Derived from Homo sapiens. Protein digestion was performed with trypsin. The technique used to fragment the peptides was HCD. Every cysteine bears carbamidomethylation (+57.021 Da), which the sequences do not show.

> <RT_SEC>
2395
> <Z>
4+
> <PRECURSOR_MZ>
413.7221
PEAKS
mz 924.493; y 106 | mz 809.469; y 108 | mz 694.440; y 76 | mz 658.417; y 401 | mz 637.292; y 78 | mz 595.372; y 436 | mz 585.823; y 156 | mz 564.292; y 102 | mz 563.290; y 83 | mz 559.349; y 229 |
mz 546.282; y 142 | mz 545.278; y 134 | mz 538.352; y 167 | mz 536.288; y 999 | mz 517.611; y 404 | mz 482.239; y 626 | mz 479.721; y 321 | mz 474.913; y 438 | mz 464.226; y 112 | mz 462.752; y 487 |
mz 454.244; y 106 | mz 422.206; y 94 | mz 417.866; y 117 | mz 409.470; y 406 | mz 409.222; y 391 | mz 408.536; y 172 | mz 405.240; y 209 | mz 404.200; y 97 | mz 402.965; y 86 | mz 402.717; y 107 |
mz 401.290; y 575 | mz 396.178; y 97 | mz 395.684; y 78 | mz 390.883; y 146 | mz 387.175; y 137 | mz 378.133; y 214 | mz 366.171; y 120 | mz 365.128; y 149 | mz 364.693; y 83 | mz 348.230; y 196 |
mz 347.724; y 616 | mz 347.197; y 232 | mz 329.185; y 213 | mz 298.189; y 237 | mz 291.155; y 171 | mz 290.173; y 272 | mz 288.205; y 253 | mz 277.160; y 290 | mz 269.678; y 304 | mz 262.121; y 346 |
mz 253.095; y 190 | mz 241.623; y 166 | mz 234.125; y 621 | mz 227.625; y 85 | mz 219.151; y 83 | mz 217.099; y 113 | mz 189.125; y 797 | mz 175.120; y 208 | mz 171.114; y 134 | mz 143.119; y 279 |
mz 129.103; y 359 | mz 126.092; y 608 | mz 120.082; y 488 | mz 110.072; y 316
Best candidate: TKDHVFDN[+0.9840]VGHLIR
Assignment confidence: confident
Other candidates: -
Modified residues: deamidation on N8
Elemental formula: C73H114N22O22
Monoisotopic mass: 1650.8478 Da
Bond coverage: 12 of 13
Protein's organism: Homo sapiens
Precursor neutral mass: 1650.859 Da
Peaks accounted for: 175.12 is y1, 288.21 is y2, 401.29 is y3, 538.35 is y4, 269.68 is y4^2+, 595.37 is y5, 298.19 is y5^2+, 694.44 is y6, 347.72 is y6^2+, 809.47 is y7, 405.24 is y7^2+, 924.49 is y8, 462.75 is y8^2+, 536.29 is y9^2+, 585.82 is y10^2+, 390.88 is y10^3+, 474.91 is y12^3+, 517.61 is y13^3+, 482.24 is b4, 241.62 is b4^2+, 291.16 is b5^2+, 364.69 is b6^2+, 422.21 is b7^2+, 479.72 is b8^2+, 417.87 is b11^3+, 464.23 is b4-H2O, 454.24 is a4, 409.22 is p-H2O^4+, 409.47 is p-NH3^4+, 253.10 is int DH, 378.13 is int FDN[+0.9840], 110.07 is immonium H, 120.08 is immonium F